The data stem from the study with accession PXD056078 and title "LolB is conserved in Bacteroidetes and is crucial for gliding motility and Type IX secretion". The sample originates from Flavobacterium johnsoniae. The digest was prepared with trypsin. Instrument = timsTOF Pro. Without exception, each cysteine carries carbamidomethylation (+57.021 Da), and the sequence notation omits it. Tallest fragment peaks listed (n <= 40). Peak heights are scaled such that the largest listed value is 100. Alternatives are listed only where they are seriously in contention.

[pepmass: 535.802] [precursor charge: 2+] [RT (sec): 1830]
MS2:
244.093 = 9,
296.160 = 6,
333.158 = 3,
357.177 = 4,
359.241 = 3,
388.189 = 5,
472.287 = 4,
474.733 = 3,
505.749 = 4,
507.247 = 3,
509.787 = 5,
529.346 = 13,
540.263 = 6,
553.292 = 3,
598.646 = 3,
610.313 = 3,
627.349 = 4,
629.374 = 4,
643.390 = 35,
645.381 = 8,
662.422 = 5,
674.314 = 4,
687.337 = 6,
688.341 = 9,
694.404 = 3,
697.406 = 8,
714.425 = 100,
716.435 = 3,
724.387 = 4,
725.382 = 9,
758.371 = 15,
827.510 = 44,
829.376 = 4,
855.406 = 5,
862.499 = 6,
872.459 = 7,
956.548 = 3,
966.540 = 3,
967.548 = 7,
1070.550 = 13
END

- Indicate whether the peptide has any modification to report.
  No, there is none to report.

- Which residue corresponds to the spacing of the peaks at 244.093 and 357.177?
  Observed 113.084, residue mass 113.084, matched to leucine or isoleucine (L/I).

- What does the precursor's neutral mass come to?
  1069.589 Da = 2 × (m/z − 1.00728).

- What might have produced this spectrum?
  NEIANGLLAR
Assignment confidence: very high

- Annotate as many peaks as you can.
  b2	244.09
b3	357.18
y3	359.24
y5	529.35
y6	643.39
y7-17	697.41
y7	714.43
y8	827.51
y9	956.55

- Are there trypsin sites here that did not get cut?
  No missed sites.

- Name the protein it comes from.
  Protease-4 (SAMN05444388_101194, A0A1M5G010), residues 234 to 243; number of other genes with the same peptide: 1.

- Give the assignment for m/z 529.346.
  The identity of the m/z 529.346 peak is y5: the last 5 residues (GLLAR), charge 1+.